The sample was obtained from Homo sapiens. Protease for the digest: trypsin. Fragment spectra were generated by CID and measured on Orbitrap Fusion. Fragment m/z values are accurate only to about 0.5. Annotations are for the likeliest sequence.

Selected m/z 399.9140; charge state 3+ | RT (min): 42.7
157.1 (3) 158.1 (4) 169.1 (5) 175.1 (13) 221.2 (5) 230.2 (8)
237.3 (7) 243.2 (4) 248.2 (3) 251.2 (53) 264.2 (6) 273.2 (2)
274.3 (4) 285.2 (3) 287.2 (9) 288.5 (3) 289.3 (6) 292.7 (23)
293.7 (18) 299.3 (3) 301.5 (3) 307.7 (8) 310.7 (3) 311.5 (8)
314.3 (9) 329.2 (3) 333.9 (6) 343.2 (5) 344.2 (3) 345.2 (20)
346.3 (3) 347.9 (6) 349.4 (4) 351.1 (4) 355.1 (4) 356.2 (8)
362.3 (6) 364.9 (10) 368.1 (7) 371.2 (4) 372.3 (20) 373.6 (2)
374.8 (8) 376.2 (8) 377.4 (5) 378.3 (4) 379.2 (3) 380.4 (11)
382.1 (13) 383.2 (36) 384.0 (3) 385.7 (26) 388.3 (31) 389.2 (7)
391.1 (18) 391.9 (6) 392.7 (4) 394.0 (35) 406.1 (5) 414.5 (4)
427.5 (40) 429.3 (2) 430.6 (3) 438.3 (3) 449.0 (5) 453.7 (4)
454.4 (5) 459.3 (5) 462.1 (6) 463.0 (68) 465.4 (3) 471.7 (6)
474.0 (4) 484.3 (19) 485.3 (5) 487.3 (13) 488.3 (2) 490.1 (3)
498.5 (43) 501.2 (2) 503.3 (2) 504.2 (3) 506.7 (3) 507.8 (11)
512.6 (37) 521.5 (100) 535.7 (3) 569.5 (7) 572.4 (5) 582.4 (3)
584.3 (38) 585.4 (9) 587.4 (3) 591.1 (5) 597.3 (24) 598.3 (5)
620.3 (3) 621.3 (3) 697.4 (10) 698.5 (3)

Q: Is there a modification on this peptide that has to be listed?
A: Yes, this peptide carries a TMT 6/10/11-plex tag on the N-terminus.

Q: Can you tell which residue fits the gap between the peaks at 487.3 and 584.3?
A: They sit 97.0 apart, and that matches proline (P) (residue mass 97.1).

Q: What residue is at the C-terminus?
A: R = arginine.

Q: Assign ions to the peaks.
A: 175.1 = y1 +R, 274.3 = y2 +V, 388.3 = y3 +N, 487.3 = y4 +V, 584.3 = y5 +P, 292.7 = y5(2+), 697.4 = y6 +L, 427.5 = y7(2+) +R, 345.2 = b1 +(+229.16)-D, 251.2 = b2(2+) +R, 463.0 = b6(2+), 512.6 = b7(2+) +V, 484.3 = b2-NH3, 597.3 = b3-NH3, 394.0 = p-H2O(3+), 389.2 = y3 13C, 485.3 = b2-NH3 13C, 488.3 = y4 13C, 585.4 = y5 13C, 598.3 = b3-NH3 13C, 698.5 = y6 13C

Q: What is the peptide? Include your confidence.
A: (+229.16)-DRLPVNVR (0.99)

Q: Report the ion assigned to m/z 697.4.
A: The signal at m/z 697.4 corresponds to y6, namely the last 6 residues (LPVNVR), charge 1+.